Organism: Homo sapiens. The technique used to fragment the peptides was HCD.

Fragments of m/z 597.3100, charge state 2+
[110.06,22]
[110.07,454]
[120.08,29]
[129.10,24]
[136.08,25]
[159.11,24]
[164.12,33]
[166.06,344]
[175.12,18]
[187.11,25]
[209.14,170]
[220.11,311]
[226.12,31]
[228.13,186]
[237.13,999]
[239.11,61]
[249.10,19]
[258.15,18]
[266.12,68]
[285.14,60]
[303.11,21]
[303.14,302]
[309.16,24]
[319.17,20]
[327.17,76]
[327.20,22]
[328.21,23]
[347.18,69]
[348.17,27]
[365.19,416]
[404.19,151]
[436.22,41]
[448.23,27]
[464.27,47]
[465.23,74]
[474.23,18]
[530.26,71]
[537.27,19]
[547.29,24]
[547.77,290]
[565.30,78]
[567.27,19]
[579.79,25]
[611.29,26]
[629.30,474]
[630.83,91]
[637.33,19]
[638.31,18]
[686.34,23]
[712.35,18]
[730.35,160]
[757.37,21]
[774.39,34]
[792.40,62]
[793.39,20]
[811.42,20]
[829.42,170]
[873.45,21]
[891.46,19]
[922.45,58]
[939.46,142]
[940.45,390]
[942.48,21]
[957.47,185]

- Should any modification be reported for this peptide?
  Nope.

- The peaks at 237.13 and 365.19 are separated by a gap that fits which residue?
  The observed gap, 128.06, agrees with the residue mass of glutamine (Q), 128.06.

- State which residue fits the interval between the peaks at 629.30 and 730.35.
  Subtraction gives 101.05, which matches the residue mass of threonine (T) (101.05).

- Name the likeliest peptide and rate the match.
  VHQVTPQTHF
Reliability: very likely, 90%

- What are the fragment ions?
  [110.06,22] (?)
[110.07,454] (H immonium)
[120.08,29] (F immonium)
[129.10,24] (?)
[136.08,25] (?)
[159.11,24] (?)
[164.12,33] (?)
[166.06,344] (?)
[175.12,18] (?)
[187.11,25] (?)
[209.14,170] (a2)
[220.11,311] (?)
[226.12,31] (PQ internal)
[228.13,186] (QV internal)
[237.13,999] (b2)
[239.11,61] (TH internal)
[249.10,19] (?)
[258.15,18] (?)
[266.12,68] (HQ internal)
[285.14,60] (y2-H2O)
[303.11,21] (?)
[303.14,302] (y2)
[309.16,24] (TPQ-H2O internal)
[319.17,20] (?)
[327.17,76] (TPQ internal)
[327.20,22] (?)
[328.21,23] (?)
[347.18,69] (b3-H2O)
[348.17,27] (b3-NH3)
[365.19,416] (b3)
[404.19,151] (y3)
[436.22,41] (?)
[448.23,27] (?)
[464.27,47] (?)
[465.23,74] (?)
[474.23,18] (?)
[530.26,71] (?)
[537.27,19] (?)
[547.29,24] (b5-H2O)
[547.77,290] (y9^2)
[565.30,78] (b5)
[567.27,19] (?)
[579.79,25] (?)
[611.29,26] (y5-H2O)
[629.30,474] (y5)
[630.83,91] (?)
[637.33,19] (?)
[638.31,18] (?)
[686.34,23] (?)
[712.35,18] (?)
[730.35,160] (y6)
[757.37,21] (?)
[774.39,34] (?)
[792.40,62] (?)
[793.39,20] (?)
[811.42,20] (?)
[829.42,170] (y7)
[873.45,21] (b8-H2O)
[891.46,19] (b8)
[922.45,58] (?)
[939.46,142] (y8-H2O)
[940.45,390] (y8-NH3)
[942.48,21] (?)
[957.47,185] (y8)

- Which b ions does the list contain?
  b2, b3, b5 and b8.

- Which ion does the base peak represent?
  m/z 237.13 is due to b2, that is, the first 2 residues (VH), charge 1+.